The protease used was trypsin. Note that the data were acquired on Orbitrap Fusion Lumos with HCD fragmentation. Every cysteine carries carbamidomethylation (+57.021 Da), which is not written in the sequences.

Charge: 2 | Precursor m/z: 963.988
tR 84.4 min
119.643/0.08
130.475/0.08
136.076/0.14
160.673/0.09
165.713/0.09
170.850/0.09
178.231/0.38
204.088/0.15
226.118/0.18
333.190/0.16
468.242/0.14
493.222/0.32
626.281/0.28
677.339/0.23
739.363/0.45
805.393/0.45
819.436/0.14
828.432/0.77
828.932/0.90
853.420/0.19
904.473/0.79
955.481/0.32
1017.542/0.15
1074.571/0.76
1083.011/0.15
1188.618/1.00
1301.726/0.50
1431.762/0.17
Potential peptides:
- VGDPQELNGIVQALCGTR | firm
Modified residues: only the fixed ones
Formula: C80H135N25O28S
Calculated mass: 1925.9629 Da
Intensity explained: 77%
Bonds covered: 10 of 17
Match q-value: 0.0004
Neutral mass: 1925.961 Da
Assignments:
ion	m/z
internal PQ	226.118
y3	333.190
y4	493.222
b6	626.281
y6	677.339
b7	739.363
y7	805.393
y15-18(2+)	819.436
y15(2+)	828.432
y15(2+) 13C	828.932
b8	853.420
y8	904.473
parent-17(2+)	955.481
y9	1017.542
y10	1074.571
y11	1188.618